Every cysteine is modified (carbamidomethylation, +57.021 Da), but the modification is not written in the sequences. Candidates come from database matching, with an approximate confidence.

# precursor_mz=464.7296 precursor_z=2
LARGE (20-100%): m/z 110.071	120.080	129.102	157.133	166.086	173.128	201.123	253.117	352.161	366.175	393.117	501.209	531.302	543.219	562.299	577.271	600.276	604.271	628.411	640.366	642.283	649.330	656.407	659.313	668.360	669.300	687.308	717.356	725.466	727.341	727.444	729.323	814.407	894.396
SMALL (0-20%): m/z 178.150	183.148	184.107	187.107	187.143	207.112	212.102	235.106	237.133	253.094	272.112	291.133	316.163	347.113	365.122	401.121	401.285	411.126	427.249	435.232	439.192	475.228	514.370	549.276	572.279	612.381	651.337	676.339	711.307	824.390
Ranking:
1. NPIDHVSF (very strong)
PTMs: none
Cleavages seen: 6 of 7
Neutral mass: 927.445 Da
Residues the ladder does not order: D4-H5
Ion assignments: 166.09: y1, 253.12: y2, 604.27: y5, 717.36: y6, 814.41: y7, 212.10: b2, 577.27: b5, 676.34: b6, 235.11: y2-H2O, 659.31: b6-NH3, 184.11: a2, 549.28: a5, 352.16: internal DHV, 366.18: internal IDH, 439.19: internal DHVS, 562.30: internal PIDHV, 649.33: internal PIDHVS, 110.07: H immonium, 120.08: F immonium

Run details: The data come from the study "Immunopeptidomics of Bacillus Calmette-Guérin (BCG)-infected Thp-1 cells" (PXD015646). Experimental condition: organism: Homo sapiens infected with Mycobacterium bovis BCG; strain: THP-1; material: macrophage-like cells (PMA-differentiated); treatment: infection with BCG-GFP; extract: HLA class I-bound peptides (W6/32 immunoprecipitation); fraction: pooled odd HPLC fractions. There was no protease digestion in this experiment. Instrument: Orbitrap Fusion Lumos.